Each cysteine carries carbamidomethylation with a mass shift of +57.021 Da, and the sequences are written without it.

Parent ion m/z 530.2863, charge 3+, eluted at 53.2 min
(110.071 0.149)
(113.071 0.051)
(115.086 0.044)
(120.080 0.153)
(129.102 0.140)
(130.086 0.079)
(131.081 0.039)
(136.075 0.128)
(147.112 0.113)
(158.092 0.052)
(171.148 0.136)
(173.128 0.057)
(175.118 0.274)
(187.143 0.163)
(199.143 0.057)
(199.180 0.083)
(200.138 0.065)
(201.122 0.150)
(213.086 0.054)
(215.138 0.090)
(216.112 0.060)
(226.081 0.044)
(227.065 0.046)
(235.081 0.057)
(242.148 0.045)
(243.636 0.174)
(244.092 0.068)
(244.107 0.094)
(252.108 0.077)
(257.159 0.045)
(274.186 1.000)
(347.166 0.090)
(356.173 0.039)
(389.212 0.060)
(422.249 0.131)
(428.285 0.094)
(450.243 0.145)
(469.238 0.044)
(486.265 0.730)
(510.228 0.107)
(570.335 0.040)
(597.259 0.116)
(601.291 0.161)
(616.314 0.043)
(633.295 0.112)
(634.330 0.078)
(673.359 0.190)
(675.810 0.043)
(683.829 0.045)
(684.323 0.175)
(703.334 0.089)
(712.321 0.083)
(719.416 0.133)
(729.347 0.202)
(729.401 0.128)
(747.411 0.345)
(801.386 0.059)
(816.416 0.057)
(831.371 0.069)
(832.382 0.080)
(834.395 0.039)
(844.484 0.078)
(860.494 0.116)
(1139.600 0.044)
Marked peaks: y1 = 175.118, y2 = 274.186, y3 = 389.212, y4 = 486.265, y4++ = 243.636, y5 = 601.291, y6 = 729.347, y10 = 1139.600, b2 = 199.143, b4 = 450.243, b6 = 634.330, b7 = 747.411, b8 = 860.494, y1-NH3 = 158.092, y2-NH3 = 257.159, y4-NH3 = 469.238, y6-NH3 = 712.321, y6-H2O++ = 356.173, b6-H2O = 616.314, b7-H2O = 729.401, a2 = 171.148, a4 = 422.249, a7 = 719.416, int SL-CO = 173.128, int SL = 201.122, int DP = 213.086, int IQ = 242.148, int QD = 244.092, int NH = 252.108, H immonium = 110.071
Best match: VVNHPSLIQDPDVR 99%
Modified residues: none; Formula: C69H113N21O22; Matched intensity: 62%; Cleavages seen: 10 of 13; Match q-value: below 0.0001; Organism: Sparus aurata; Neutral mass: 1587.837 Da

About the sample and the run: In terms of species, the sample is from Sparus aurata. Sample conditions: material: skin mucus; treatment: hypoxia. Peptides were produced with trypsin as the protease. Data were collected on Q Exactive.